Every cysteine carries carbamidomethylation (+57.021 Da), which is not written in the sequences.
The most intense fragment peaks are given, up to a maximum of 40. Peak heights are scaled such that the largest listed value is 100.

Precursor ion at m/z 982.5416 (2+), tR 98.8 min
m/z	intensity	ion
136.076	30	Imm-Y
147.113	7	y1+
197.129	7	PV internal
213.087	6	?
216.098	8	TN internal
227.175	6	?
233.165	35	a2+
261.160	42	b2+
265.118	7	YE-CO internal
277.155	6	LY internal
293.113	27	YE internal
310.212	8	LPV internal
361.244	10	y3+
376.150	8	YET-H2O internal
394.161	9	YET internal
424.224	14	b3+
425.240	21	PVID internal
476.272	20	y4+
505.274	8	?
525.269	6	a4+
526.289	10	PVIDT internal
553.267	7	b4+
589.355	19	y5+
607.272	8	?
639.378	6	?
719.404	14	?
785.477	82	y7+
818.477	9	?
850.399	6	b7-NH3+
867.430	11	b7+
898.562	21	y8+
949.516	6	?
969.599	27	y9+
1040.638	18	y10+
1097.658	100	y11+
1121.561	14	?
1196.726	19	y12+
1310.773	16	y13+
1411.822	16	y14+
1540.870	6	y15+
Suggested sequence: FLYETNVGAALPVIDTLK
Match probability: 0.99
Alternative assignments: none found
PTMs: none
Calculated monoisotopic mass: 1963.0666 Da
Precursor error: +1.0 ppm
Matched intensity: 89%
Bond coverage: 14 of 17
Protein match: Aspartate kinase/homoserine dehydrogenase (MXAN_2278, Q1DA24)
Protein positions: 604-621
Organism: Myxococcus xanthus
Measured neutral mass: 1963.069 Da
Order not fixed by the main ion series: F1-L2, P12-V13, T16-L17

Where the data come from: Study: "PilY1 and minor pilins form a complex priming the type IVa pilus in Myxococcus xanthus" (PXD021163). Derived from Myxococcus xanthus DK 1622. Conditions of this sample: strain: DK1622 derivative. Peptides were produced with trypsin as the protease. Spectrometer: Q Exactive.